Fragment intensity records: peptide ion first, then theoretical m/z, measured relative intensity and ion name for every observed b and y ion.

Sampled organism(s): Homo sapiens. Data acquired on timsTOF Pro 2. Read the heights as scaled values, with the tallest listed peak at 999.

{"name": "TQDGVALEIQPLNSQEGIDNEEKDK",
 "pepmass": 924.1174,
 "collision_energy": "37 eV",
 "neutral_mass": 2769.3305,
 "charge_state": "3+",
 "mass_to_charge": [262.140, 501.230, 519.277, 572.267, 814.394, 927.478, 978.979, 1047.495, 1100.042, 1135.561, 1271.119],
 "int": [999, 371, 774, 492, 293, 314, 570, 330, 868, 455, 805],
 "label": ["y2", "b5", "y4", "b6", "b8", "b9", "y17++", "y9", "y19++", "y20++", "y23++"]}

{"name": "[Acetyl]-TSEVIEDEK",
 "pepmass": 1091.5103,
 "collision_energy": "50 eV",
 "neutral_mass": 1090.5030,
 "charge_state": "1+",
 "mass_to_charge": [360.140, 391.182, 459.209, 520.225, 572.293, 633.309, 732.377, 948.452],
 "int": [564, 741, 999, 910, 564, 999, 612, 387],
 "label": ["b3", "y3", "b4", "y4", "b5", "y5", "y6", "y8"]}

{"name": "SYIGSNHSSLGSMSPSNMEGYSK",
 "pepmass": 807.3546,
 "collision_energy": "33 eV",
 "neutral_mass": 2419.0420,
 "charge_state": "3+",
 "mass_to_charge": [364.187, 421.208, 454.230, 506.724, 508.240, 550.240, 583.272, 615.760, 704.812, 714.313, 753.338, 915.388, 919.396, 1012.428, 1012.440, 1046.490, 1085.481, 1099.472, 1190.544],
 "int": [454, 676, 709, 999, 92, 540, 362, 560, 323, 386, 579, 372, 637, 714, 261, 333, 473, 270, 261],
 "label": ["b3", "b4", "y4", "y9++", "b5", "y10++", "y5", "y11++", "b14++", "y6", "b15++", "y8", "b18++", "b20++", "y9", "b10", "y21++", "y10", "b12"]}

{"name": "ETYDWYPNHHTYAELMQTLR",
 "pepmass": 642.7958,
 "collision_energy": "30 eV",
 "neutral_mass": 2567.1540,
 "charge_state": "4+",
 "mass_to_charge": [389.251, 481.260, 517.309, 648.350, 672.276, 681.845, 695.267, 750.375, 761.434, 855.923, 904.371, 937.454, 960.913, 1444.592],
 "int": [604, 641, 999, 775, 433, 807, 358, 753, 267, 988, 753, 262, 577, 123],
 "label": ["y3", "y8++", "y4", "y5", "b10++", "y11++", "b5", "y12++", "y6", "y14++", "b14++", "y15++", "b15++", "b11"]}

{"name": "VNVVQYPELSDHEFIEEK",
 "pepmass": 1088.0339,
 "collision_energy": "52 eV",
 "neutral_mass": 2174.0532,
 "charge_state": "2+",
 "mass_to_charge": [313.187, 405.198, 412.255, 540.314, 665.350, 703.377, 929.473, 931.452, 1046.479, 1133.511, 1246.595, 1472.690],
 "int": [972, 766, 999, 705, 486, 753, 267, 595, 383, 212, 404, 637],
 "label": ["b3", "y3", "b4", "b5", "y5", "b6", "b8", "y7", "y8", "y9", "y10", "y12"]}

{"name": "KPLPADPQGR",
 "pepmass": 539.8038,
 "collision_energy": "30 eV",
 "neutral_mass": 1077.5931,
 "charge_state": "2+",
 "mass_to_charge": [339.239, 457.252, 572.279, 622.356, 643.316, 740.369, 847.467, 853.453, 950.505],
 "int": [584, 999, 450, 384, 669, 616, 259, 464, 441],
 "label": ["b3", "y4", "y5", "b6", "y6", "y7", "b8", "y8", "y9"]}

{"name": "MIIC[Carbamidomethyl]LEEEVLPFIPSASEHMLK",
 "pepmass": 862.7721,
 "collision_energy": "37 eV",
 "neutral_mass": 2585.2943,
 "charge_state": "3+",
 "mass_to_charge": [245.132, 358.216, 500.250, 518.247, 556.792, 631.331, 678.853, 735.395, 744.371, 760.373, 784.929, 815.408, 889.416, 902.440, 978.493, 999.493, 1018.458, 1035.035, 1112.577, 1115.050, 1117.527, 1230.611, 1356.698, 1469.782],
 "int": [475, 619, 376, 444, 239, 179, 855, 319, 228, 536, 182, 254, 342, 452, 372, 999, 300, 209, 277, 376, 190, 334, 262, 198],
 "label": ["b2", "b3", "y9++", "b4", "y10++", "b5", "y12++", "y13++", "y6", "b6", "y14++", "y7", "b7", "y8", "y17++", "y9", "b8", "y18++", "y10", "y19++", "b9", "b10", "y12", "y13"]}

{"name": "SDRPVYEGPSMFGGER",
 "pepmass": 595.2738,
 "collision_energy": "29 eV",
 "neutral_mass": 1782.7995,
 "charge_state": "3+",
 "mass_to_charge": [359.167, 361.183, 392.176, 418.204, 440.703, 469.213, 501.238, 544.754, 555.289, 565.273, 615.266, 696.313, 718.352, 783.345, 791.378, 847.394, 880.398, 904.416, 937.420, 1066.462, 1088.501, 1219.541],
 "int": [540, 308, 455, 544, 753, 606, 724, 455, 251, 540, 355, 999, 597, 919, 904, 857, 620, 582, 507, 128, 208, 241],
 "label": ["b3", "y3", "y7++", "y4", "y8++", "y9++", "b9++", "b10++", "b5", "y5", "y11++", "y6", "b6", "y7", "y14++", "b7", "y8", "b8", "y9", "y10", "b10", "b11"]}